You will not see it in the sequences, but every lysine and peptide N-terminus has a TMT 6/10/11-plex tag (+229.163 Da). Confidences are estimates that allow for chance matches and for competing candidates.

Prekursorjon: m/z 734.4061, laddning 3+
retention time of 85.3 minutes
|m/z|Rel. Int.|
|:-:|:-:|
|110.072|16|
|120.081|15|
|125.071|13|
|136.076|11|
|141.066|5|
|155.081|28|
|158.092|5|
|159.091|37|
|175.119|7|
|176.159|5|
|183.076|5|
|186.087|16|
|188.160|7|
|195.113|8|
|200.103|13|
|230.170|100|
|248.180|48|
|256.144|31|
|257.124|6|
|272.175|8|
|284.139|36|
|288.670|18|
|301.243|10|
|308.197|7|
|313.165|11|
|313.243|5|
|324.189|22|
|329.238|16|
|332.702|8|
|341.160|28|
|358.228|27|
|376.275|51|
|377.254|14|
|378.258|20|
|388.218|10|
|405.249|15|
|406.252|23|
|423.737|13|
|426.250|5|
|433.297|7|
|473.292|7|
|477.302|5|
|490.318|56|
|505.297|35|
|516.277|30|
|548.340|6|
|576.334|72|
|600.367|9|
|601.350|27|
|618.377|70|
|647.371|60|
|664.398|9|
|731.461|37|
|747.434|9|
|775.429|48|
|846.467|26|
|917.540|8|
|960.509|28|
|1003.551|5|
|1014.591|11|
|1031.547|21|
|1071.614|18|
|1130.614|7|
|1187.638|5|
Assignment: QFAAQANAVGPWIQNK (confidence 99%)
Modified residues: only the fixed ones | Formula: C95[13C]8H159N25[15N]2O26 | Monoisotopic mass: 2200.2159 Da | Precursor mass error: -8.8 ppm | Explained intensity: 72% | Backbone bonds with an ion: 15 of 15 | From protein: F-actin cross-linking protein (ACTN2, F6R1M6) | Residues: 641-656 | Order taken from the database: none
Peak identities: imm(F) (120.081) | internal GP (155.081) | internal AN-CO (158.092) | imm(W) (159.091) | internal AN (186.087) | internal AQ (200.103) | whole tag (230.170) | internal PW-CO (256.144) | internal ANA (257.124) | internal PW (284.139) | internal GPW (341.160) | b1 (358.228) | y1 (376.275) | y2-NH3 (473.292) | a2 (477.302) | y2 (490.318) | b2 (505.297) | a3 (548.340) | b3 (576.334) | y3-H2O (600.367) | y3-NH3 (601.350) | y3 (618.377) | b4 (647.371) | y4 (731.461) | a5 (747.434) | b5 (775.429) | b6 (846.467) | y5 (917.540) | b7 (960.509) | a8 (1003.551) | y6 (1014.591) | b8 (1031.547) | y7 (1071.614) | b9 (1130.614) | b10 (1187.638)

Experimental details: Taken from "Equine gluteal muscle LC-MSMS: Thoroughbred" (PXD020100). The sample under study is from Equus caballus. Experimental condition: strain: Thoroughbred; material: gluteus medius muscle; mixed groups: 5 RER-susceptible and 5 control horses in one TMT11 multiplex. Proteins were subjected to digestion with trypsin. The instrument in this experiment was Q Exactive HF.